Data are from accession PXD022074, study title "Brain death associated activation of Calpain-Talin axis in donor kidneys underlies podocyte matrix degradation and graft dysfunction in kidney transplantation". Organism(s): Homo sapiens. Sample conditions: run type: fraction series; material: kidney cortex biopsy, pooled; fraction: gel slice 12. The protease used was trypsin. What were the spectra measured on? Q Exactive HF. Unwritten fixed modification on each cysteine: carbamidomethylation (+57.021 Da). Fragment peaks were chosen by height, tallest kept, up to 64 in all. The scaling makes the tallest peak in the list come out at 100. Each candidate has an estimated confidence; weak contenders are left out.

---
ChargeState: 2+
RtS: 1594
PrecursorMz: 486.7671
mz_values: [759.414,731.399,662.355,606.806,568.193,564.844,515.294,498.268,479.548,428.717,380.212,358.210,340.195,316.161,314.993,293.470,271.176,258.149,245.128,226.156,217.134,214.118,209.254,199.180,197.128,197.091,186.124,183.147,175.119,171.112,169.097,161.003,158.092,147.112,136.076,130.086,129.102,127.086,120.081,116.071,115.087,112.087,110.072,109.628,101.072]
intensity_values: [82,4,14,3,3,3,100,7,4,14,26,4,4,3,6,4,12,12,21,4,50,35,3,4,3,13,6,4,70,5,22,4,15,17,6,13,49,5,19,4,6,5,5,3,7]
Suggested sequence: VNPFPKDR
Conf.: highly likely, 90%
Competing matches: nothing close
Theoretical neutral mass: 971.5189 Da; Bond coverage: 4 of 7; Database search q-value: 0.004; Taxon: Homo sapiens
Ion assignments:
- 112.09: immonium R-NH3
- 120.08: immonium F
- 158.09: y1-NH3
- 175.12: y1
- 186.12: a2
- 197.09: b2-NH3
- 214.12: b2
- 217.13: int. PF-CO
- 226.16: int. PK
- 245.13: int. PF
- 258.15: y4(2+)
- 380.21: y6(2+)
- 428.72: y7-NH3(2+)
- 498.27: y4-NH3
- 515.29: y4
- 662.36: y5
- 759.41: y6